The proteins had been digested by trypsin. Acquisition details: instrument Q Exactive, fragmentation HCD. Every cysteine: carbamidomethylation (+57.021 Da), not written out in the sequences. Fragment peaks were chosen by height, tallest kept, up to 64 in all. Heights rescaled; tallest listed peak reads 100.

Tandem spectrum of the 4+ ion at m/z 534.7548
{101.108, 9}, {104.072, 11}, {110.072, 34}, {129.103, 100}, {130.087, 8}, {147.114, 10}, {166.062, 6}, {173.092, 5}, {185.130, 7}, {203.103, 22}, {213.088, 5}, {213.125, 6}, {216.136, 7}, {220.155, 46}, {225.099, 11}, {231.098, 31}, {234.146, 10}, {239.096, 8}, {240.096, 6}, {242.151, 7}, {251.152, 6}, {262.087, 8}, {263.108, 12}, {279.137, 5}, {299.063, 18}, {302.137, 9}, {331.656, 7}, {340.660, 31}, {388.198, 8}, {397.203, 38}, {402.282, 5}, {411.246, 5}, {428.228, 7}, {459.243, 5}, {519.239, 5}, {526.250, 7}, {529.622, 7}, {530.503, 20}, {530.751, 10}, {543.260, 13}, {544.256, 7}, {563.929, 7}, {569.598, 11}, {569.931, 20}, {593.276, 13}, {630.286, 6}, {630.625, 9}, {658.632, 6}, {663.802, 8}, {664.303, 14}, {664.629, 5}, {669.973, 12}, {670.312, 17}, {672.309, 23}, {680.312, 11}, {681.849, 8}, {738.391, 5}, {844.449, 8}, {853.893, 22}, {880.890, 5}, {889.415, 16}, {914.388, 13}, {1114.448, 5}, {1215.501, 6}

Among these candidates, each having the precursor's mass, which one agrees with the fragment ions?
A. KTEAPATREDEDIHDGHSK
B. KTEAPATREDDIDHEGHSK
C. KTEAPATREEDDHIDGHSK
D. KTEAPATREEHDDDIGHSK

The answer is A.

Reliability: 99%
Peak identities: a_1 101.108, imm(H) 110.072, y_1-H2O 129.103, y_1-NH3 130.087, y_1 147.114, int AT 173.092, int TE-CO 203.103, int TE-H2O 213.088, b_2-NH3 213.125, y_2-H2O 216.136, int HS 225.099, int TE 231.098, y_2 234.146, int IH 251.152, int TEA 302.137, y_6-H2O²⁺ 331.656, y_6²⁺ 340.660, y_7-H2O²⁺ 388.198, y_7²⁺ 397.203, y_4 428.228, y_9²⁺ 519.239, prec-NH3⁴⁺ 530.503, prec-NH3⁴⁺ M+1 530.751, y_5 543.260, y_15³⁺ 569.598, y_15³⁺ M+1 569.931, y_16³⁺ 593.276, b_12-NH3²⁺ 663.802, y_18³⁺ 669.973, y_18³⁺ M+1 670.312, b_12²⁺ 672.309, y_6 680.312, y_15²⁺ 853.893, y_16-NH3²⁺ 880.890, y_16²⁺ 889.415